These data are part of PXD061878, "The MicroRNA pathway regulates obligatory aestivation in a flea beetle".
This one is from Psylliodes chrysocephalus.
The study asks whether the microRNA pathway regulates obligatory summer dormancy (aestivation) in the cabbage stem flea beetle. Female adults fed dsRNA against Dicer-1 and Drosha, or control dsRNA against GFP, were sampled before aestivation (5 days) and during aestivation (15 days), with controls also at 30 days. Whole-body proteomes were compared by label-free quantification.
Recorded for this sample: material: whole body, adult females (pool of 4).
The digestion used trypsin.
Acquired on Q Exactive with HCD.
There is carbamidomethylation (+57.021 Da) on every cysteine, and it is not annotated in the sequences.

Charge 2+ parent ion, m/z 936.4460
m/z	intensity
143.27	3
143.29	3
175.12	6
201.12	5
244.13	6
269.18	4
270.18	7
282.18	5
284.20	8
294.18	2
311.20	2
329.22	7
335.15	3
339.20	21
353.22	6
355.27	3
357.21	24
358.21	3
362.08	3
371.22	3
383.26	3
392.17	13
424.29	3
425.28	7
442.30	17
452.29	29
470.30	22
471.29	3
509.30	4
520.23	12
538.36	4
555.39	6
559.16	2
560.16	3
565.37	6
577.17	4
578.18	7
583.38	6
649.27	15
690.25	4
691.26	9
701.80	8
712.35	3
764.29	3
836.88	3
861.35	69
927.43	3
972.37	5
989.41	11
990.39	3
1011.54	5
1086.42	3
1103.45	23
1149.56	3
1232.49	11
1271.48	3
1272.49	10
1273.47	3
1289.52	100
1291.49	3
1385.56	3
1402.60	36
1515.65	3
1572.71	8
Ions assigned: y1 175.12; b2 201.12; internal SVG 244.13; internal VGL 270.18; b3-H2O 282.18; internal GLI 284.20; a4 329.22; y2 335.15; b4-H2O 339.20; b4 357.21; y3 392.17; a5 442.30; b5-H2O 452.29; b5 470.30; y4 520.23; a6 555.39; b6-H2O 565.37; b6 583.38; y5 649.27; y12(2+) 701.80; y7 861.35; y8 989.41; b10 1011.54; y9-NH3 1086.42; y9 1103.45; y10 1232.49; y11-NH3 1272.49; y11 1289.52; y12 1402.60; y14 1572.71
Rank 1: LSVGLIGENQPDEQGCR
Estimated confidence: secure
Monoisotopic mass: 1870.8843 Da
Precursor error: -3.7 ppm
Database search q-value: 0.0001
Order taken from the database: L1-S2, P11-D12